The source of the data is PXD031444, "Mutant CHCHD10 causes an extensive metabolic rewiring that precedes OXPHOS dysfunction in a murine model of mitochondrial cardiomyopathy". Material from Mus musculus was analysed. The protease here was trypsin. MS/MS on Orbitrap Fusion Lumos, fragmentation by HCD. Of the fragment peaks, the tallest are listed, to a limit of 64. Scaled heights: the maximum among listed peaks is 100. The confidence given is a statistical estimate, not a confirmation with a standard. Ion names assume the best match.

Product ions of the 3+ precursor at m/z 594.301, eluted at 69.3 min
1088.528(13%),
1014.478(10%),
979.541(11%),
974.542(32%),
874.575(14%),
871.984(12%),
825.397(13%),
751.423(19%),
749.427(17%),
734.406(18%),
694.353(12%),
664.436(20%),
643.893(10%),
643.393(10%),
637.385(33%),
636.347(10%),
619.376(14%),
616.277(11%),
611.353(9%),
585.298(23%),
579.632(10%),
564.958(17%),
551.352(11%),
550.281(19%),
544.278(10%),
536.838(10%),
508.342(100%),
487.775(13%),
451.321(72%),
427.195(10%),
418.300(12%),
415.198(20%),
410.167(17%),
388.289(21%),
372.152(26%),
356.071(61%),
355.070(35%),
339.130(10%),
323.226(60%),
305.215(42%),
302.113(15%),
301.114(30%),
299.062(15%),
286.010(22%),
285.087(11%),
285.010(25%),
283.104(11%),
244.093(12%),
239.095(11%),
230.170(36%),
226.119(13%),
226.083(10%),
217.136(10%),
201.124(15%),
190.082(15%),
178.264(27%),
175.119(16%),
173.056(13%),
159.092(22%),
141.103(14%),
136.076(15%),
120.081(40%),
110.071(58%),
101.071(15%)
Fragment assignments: [(451.321, "y1"), (508.342, "y2"), (637.385, "y3"), (751.423, "y4"), (979.541, "y6"), (173.056, "b2"), (301.114, "b3"), (372.152, "b4"), (616.277, "b6"), (619.376, "y3-H2O"), (734.406, "y4-NH3"), (283.104, "b3-H2O"), (415.198, "internal-LWD"), (101.071, "imm(Q)"), (159.092, "imm(W)"), (305.215, "intact tag")]
Top hit: DGQAMLWDLNEGK(tmtpro) [99%]
Elemental formula: C71[13C]7H122N18[15N]2O25S | Monoisotopic mass: 1779.8786 Da | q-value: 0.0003 | Protein: Small ribosomal subunit protein RACK1 (Rack1, P68040) | Position in protein: 213-225 | Stretches of unproven order: D1-G2, M5-L6, D8-L9